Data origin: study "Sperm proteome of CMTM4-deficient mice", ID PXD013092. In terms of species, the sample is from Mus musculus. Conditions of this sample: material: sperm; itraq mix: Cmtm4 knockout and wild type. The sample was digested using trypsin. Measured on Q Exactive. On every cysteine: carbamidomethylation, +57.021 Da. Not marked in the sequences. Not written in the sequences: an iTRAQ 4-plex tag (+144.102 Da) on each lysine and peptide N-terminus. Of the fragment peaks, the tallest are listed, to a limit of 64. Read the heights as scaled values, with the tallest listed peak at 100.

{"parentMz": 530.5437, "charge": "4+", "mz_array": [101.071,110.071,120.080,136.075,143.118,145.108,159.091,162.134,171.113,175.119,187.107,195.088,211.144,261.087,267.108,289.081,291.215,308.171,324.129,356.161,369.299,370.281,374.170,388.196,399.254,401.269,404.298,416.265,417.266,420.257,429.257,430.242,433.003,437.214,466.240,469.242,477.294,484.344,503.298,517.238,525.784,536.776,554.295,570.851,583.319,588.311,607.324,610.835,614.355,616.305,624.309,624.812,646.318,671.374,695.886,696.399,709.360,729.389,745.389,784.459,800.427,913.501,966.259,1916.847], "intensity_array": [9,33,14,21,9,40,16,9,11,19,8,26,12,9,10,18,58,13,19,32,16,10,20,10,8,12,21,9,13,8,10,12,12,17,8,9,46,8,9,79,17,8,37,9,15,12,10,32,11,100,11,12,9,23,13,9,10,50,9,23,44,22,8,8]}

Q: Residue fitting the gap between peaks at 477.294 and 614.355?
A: The separation is 137.061, consistent with histidine (H) at residue mass 137.059.

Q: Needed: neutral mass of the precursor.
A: Mass (neutral) 2118.146 Da, computed as (m/z − 1.00728) × 4.

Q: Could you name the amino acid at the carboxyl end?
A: Lysine, symbol K.

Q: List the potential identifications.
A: NEEVLAVLGHELGHWK (prob. 0.99)

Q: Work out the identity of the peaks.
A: 110.071 -> H immonium, 143.118 -> int(AV-CO), 145.108 -> intact tag, 159.091 -> W immonium, 171.113 -> int(AV), 195.088 -> int(GH), 267.108 -> int(HE), 291.215 -> y1, 308.171 -> int(LGH), 324.129 -> int(GHE), 388.196 -> b2, 437.214 -> int(LGHE), 477.294 -> y2, 517.238 -> b3, 525.784 -> y7^2, 554.295 -> y8^2, 588.311 -> a4, 610.835 -> y9^2, 614.355 -> y3, 616.305 -> b4, 671.374 -> y4, 695.886 -> y11^2, 729.389 -> b5, 784.459 -> y5, 800.427 -> b6, 913.501 -> y6

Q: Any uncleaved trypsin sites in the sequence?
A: Zero.

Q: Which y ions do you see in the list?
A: y1, y2, y3, y4, y5, y6, y7, y8, y9 and y11.